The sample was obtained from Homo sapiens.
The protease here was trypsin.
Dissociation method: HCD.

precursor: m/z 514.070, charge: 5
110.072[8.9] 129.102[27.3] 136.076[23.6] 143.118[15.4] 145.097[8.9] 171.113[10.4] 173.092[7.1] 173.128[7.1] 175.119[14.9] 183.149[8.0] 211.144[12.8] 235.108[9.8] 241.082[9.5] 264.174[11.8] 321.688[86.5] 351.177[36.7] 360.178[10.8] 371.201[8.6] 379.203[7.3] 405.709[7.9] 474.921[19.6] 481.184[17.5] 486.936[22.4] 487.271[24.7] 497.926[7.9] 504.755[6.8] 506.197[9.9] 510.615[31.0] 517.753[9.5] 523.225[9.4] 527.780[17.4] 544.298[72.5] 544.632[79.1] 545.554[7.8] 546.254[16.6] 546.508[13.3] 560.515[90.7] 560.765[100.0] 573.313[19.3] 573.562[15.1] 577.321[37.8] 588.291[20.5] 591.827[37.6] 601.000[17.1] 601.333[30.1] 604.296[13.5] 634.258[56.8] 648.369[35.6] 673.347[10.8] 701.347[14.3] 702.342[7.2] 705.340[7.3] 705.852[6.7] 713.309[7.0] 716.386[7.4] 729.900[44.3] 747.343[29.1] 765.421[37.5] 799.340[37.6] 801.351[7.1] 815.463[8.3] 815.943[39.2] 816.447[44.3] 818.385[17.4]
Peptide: EEQHQLAVTAYLKNSRKEHQR as its M+1 isotope - highly likely, 90%
Monoisotopic mass: 2564.3208 Da | Cleavages seen: 9 of 20 | Species: Homo sapiens | Observed mass: 2565.314 Da (M+1 peak) | Stretches of unproven order: E1-L6, N14-Q20
Marked peaks: H immonium = 110.072 | Y immonium = 136.076 | y1 = 175.119 | b2-H2O = 241.082 | y11+++ = 486.936 | y11+++ isotope = 487.271 | b4-H2O = 506.197 | y12+++ = 510.615 | internal EQHQ = 523.225 | y8++ = 527.780 | y13+++ = 544.298 | y13+++ isotope = 544.632 | y14+++ = 577.321 | y9++ = 591.827 | y15+++ = 601.000 | y15+++ isotope = 601.333 | b5-H2O = 634.258 | y10++ = 648.369 | y11++ = 729.900 | b6-H2O = 747.343 | y12++ = 765.421 | y13++ = 815.943 | y13++ isotope = 816.447 | b7-H2O = 818.385